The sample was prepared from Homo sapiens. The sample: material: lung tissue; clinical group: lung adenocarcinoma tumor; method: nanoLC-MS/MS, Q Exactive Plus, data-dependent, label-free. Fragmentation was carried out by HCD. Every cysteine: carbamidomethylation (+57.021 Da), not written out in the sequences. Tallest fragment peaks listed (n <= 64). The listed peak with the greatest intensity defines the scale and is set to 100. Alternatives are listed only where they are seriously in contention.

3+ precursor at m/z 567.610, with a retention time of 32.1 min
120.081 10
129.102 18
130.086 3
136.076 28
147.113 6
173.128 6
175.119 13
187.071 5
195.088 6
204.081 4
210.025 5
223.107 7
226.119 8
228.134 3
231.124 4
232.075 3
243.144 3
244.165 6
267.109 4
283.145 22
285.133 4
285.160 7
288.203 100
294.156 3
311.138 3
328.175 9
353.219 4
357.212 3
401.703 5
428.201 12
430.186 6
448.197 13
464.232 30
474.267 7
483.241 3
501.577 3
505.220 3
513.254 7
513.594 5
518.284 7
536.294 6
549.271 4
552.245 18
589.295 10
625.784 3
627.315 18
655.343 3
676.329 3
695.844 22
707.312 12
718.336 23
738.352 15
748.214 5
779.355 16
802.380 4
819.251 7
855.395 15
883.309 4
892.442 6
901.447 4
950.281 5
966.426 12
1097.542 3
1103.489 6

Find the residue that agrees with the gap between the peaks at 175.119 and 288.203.
The residue matching the gap of 113.084 is leucine or isoleucine (L/I), residue mass 113.084.

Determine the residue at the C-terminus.
Arginine (R).

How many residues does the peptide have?
It contains 14 residues.

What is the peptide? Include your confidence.
YFHGVNKHEDADIR
Estimated confidence: 99%

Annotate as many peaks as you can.
175.119 y1, 288.203 y2, 474.267 y4, 589.295 y5, 855.395 y7, 428.201 y7^2, 1097.542 y9, 549.271 y9^2, 627.315 y11^2, 695.844 y12^2, 464.232 y12^3, 513.254 y13^3, 311.138 b2, 448.197 b3, 505.220 b4, 718.336 b6, 707.312 b12^2, 430.186 b3-H2O, 483.241 b8-H2O^2, 283.145 a2, 187.071 internal DA, 195.088 internal HG, 243.144 internal NK, 267.109 internal HE, 285.133 internal FH, 294.156 internal HGV, 120.081 immonium F, 136.076 immonium Y